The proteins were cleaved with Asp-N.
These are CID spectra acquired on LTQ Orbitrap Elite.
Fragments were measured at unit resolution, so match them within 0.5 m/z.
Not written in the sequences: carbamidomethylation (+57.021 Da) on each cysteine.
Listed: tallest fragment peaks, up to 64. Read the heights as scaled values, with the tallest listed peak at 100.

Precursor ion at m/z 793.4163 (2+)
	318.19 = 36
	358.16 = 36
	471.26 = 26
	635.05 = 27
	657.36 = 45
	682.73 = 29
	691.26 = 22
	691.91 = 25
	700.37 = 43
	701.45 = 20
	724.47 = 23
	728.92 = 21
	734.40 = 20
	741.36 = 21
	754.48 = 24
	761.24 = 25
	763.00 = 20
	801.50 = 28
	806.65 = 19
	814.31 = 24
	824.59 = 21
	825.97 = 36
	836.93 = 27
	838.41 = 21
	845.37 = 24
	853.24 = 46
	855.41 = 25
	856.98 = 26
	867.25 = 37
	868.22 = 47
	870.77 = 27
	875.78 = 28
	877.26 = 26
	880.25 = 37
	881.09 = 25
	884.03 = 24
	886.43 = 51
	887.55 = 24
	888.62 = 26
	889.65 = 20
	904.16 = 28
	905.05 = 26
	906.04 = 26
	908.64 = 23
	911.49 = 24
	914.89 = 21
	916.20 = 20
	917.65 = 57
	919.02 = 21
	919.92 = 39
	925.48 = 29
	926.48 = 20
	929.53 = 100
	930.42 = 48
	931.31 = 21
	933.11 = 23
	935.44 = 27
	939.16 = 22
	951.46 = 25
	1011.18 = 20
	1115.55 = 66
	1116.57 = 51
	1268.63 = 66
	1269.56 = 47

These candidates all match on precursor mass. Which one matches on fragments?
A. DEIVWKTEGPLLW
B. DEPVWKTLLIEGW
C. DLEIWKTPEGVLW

The answer is DLEIWKTPEGVLW, option C.

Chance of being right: 0.99
Fragment ions: 318.19 [y2], 358.16 [b3], 471.26 [b4], 657.36 [b5], 700.37 [y6], 701.45 [y6 isotope], 801.50 [y7], 886.43 [b7], 887.55 [b7 isotope], 911.49 [y8-18], 929.53 [y8], 930.42 [y8 isotope], 1115.55 [y9], 1116.57 [y9 isotope], 1268.63 [b11], 1269.56 [b11 isotope]